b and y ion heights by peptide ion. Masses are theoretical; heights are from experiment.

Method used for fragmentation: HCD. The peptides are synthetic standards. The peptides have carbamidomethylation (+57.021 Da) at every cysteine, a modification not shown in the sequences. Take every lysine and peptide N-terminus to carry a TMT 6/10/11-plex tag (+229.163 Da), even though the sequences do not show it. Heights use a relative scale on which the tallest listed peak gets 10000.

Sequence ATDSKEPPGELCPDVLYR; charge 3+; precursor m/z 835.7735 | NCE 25
1415.699:2856 y_12
1090.615:1428 b_6
995.019:2856 y_15^2
978.493:4285 b_14^2
872.453:1428 b_12^2
708.353:2856 y_12^2
594.337:1428 b_7^2
550.335:4285 y_4
545.811:10000 b_6^2
517.282:2856 b_3

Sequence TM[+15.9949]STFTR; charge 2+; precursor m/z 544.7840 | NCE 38
914.449:500 b_6
813.401:1000 b_5
666.333:1300 b_4
611.315:1100 y_5
565.285:400 b_3
524.283:1200 y_4
478.253:600 b_2
423.235:800 y_3
331.218:2300 b_1
276.167:800 y_2
175.119:10000 y_1

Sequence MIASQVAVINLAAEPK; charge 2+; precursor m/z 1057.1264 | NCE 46
1256.723:300 b_10
1142.681:400 b_9
1029.596:1600 b_8
930.528:4900 b_7
859.491:5000 b_6
857.529:200 y_6
760.422:8398 b_5
744.445:600 y_5
673.408:700 y_4
632.364:4099 b_4
602.371:800 y_3
545.332:5000 b_3
474.295:5498 b_2
473.328:10000 y_2
376.276:2200 y_1
361.211:8198 b_1

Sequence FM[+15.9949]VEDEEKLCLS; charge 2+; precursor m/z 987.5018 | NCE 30
1755.870:900 b_10
1597.765:800 y_11
1595.839:200 b_9
1450.730:1400 y_10
1351.661:2000 y_9
1222.619:2300 y_8
1125.497:1300 b_7
1107.592:5801 y_7
996.455:900 b_6
934.981:10000 b_11^2
878.439:8901 b_10^2
867.412:3899 b_5
849.507:2800 y_5
798.423:5601 b_9^2
752.385:1500 b_4
741.881:3701 b_8^2
623.342:1100 b_3
524.274:1801 b_2
379.165:300 y_3
377.239:4199 b_1

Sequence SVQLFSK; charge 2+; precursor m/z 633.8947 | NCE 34
950.587:4199 y_6
891.514:2100 b_6
851.519:7100 y_5
804.482:5400 b_5
723.460:7798 y_4
657.413:6201 b_4
610.376:8901 y_3
544.329:10000 b_3
463.308:7300 y_2
416.271:5801 b_2
376.276:4900 y_1
317.202:6699 b_1

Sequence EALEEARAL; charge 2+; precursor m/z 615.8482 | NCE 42
872.484:4099 y_8
801.419:6099 b_5
688.362:1100 y_6
672.377:7100 b_4
559.320:10000 y_5
550.301:300 b_8^2
543.334:6201 b_3
514.782:3000 b_7^2
430.277:7798 y_4
359.213:5698 b_1
203.139:1801 y_2
132.102:1700 y_1

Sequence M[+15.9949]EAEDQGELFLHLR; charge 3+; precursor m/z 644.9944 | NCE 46
1135.478:300 b_8
1112.621:100 y_9
1006.435:300 b_7
984.562:1801 y_8
949.413:300 b_6
927.541:700 y_7
821.355:2100 b_5
798.498:3401 y_6
706.328:3201 b_4
685.414:6201 y_5
614.328:3000 y_10^2
577.285:4900 b_3
538.346:5601 y_4
506.248:10000 b_2
425.262:6001 y_3
377.206:4500 b_1
343.211:200 y_5^2
288.203:4500 y_2
269.677:500 y_4^2
213.135:2100 y_3^2
175.119:9102 y_1

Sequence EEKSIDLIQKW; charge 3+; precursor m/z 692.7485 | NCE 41
1514.883:200 b_9
1386.824:300 b_8
1273.740:700 b_7
1231.725:600 y_8
1160.656:2200 b_6
1144.693:200 y_7
1045.629:300 b_5
1031.609:700 y_6
932.545:500 b_4
916.582:1300 y_5
859.516:500 y_10^2
845.513:500 b_3
803.498:900 y_4
794.995:200 y_9^2
757.945:500 b_9^2
693.916:900 b_8^2
690.414:2200 y_3
637.374:2200 b_7^2
580.832:10000 b_6^2
562.355:1700 y_2
523.318:500 b_5^2
488.255:900 b_2
466.776:900 b_4^2
423.260:300 b_3^2
359.213:800 b_1

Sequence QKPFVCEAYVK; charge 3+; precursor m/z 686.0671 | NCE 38
1341.707:1400 y_9
1097.586:1100 y_7
1058.676:500 b_5
998.518:3301 y_6
959.608:800 b_4
849.986:2000 y_10^2
840.963:1200 b_10^2
838.487:2400 y_5
791.429:2800 b_9^2
715.487:2400 b_2
709.897:7798 b_8^2
709.445:5200 y_4
674.378:10000 b_7^2
638.407:5698 y_3
609.857:4600 b_6^2
529.842:5200 b_5^2
480.308:7100 b_4^2
475.344:6602 y_2
406.773:700 b_3^2
376.276:9102 y_1
358.247:4800 b_2^2

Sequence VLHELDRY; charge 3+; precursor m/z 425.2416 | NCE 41
832.395:300 y_6
695.336:1700 y_5
579.382:300 b_3
566.293:1500 y_4
453.209:600 y_3
442.323:7598 b_2
354.716:300 b_4^2
338.182:1700 y_2
329.239:10000 b_1
290.194:300 b_3^2
182.081:300 y_1

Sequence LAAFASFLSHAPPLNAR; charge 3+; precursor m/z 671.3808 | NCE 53
1050.619:200 b_8
937.534:400 b_7
875.485:200 y_8
790.466:3101 b_6
738.426:1100 y_7
703.434:4099 b_5
667.389:3201 y_6
632.397:6899 b_4
570.336:1500 y_5
485.328:10000 b_3
473.283:400 y_4
414.291:6899 b_2
360.199:600 y_3
343.254:4800 b_1
285.672:100 y_5^2
246.156:700 y_2
175.119:2600 y_1